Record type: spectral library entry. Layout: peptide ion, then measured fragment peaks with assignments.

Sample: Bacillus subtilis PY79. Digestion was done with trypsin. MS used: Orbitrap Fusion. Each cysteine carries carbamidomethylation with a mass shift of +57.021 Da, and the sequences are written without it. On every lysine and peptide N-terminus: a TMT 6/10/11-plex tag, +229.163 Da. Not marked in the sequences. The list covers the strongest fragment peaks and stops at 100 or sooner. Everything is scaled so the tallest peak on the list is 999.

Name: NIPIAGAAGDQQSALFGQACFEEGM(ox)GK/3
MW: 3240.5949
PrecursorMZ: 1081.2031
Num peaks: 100
101.071 73 imm(Q)
120.081 121 imm(F)
133.044 26 imm(C(cam))
155.082 28
173.056 33 internal-GD
176.160 37
178.236 29
183.150 26
188.160 25
198.088 38 internal-QS-18
200.103 42 internal-QA
205.098 24 internal-FG
216.098 33 internal-QS
226.083 21
230.171 271 cleaved tag
232.075 32 internal-AC
233.165 32
239.114 32
240.098 65
244.093 124 internal-DQ
248.181 42
252.099 22
257.125 103 internal-QQ
259.267 742
261.120 27
269.125 33 internal-QSA-18
277.119 22 internal-FE
280.112 43 internal-CF-28
283.105 30
287.135 22 internal-QSA
301.115 47 internal-GDQ
308.107 21 internal-CF
309.120 47
315.131 22 internal-AAGD
316.219 41 a1
326.146 40
327.130 25
333.157 66 internal-FGQ
339.204 30 internal-PIAG
343.107 21
344.214 512 b1
354.141 38
355.125 29
361.115 21
370.241 30
371.167 47
372.152 94 internal-DQQ
376.277 113 y1
380.157 29
394.136 21
404.194 25 internal-FGQA
424.148 26
429.303 362 a2
433.298 319 y2
443.190 52
457.298 999 b2
500.211 40
516.336 100 y3-64
554.352 165 b3
571.248 23
573.357 360 y4-64
575.262 29
580.333 28 y3
637.355 157 y4
639.441 124 a4
653.326 62
667.436 580 b4
684.386 83
702.400 245 y5-64
710.478 37 a5
738.473 574 b5
766.399 94 y5
781.383 26
795.494 719 b6
813.433 41
831.442 200 y6-64
838.536 120 a7
866.531 738 b7
895.440 63 y6
909.574 31 a8
937.568 526 b8
978.510 210 y7-64
994.589 132 b9
1021.508 38
1042.509 48 y7
1109.616 356 b10
1121.524 39
1138.541 276 y8-64
1202.542 63 y8
1209.579 216 y9-64
1219.676 35 b11-18
1237.674 145 b11
1273.570 27 y9
1347.724 37 b12-18
1365.736 109 b12
1394.658 168 y11-64
1417.739 31
1434.756 47 b13-18
1452.769 27 b13
1541.726 38 y12-64
Confidence: near certain